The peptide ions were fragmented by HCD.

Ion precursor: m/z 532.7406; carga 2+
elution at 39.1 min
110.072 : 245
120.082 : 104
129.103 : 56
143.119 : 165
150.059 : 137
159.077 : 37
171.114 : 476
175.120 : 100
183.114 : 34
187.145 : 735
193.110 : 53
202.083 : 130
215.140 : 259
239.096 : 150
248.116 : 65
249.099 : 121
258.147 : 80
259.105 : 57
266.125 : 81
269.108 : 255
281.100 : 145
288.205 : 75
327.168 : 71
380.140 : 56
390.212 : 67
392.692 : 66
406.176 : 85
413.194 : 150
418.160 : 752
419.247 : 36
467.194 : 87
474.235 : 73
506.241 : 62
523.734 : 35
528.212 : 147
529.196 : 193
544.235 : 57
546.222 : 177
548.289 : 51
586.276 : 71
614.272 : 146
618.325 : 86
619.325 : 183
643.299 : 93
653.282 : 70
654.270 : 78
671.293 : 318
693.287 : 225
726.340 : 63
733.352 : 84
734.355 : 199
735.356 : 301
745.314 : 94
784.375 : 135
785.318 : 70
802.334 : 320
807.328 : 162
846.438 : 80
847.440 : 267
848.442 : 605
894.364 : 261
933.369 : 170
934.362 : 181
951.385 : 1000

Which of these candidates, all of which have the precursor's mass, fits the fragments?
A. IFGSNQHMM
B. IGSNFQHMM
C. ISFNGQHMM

Answer: B
b and y ions matched to peaks: 7 for A, 12 for B and 7 for C.

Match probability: 0.99
Peak labels: y8 951.385, y3 418.160, b2 171.114, y7 894.364, int. HM 269.108, Imm-H 110.072, y5 693.287, y4-NH3 529.196, y8-NH3 934.362, y4 546.222, y8-H2O 933.369, a2 143.119, y6 807.328, int. FQH 413.194, y4-H2O 528.212, y2 281.100, y1 150.059, b7 784.375, int. SN 202.083, Imm-F 120.082, y8-H2O 2+ 467.194, int. GSNF 406.176, int. QH 266.125, b3 258.147, b7 2+ 392.692, int. GSN 259.105, int. FQHM 544.235, p-H2O 2+ 523.734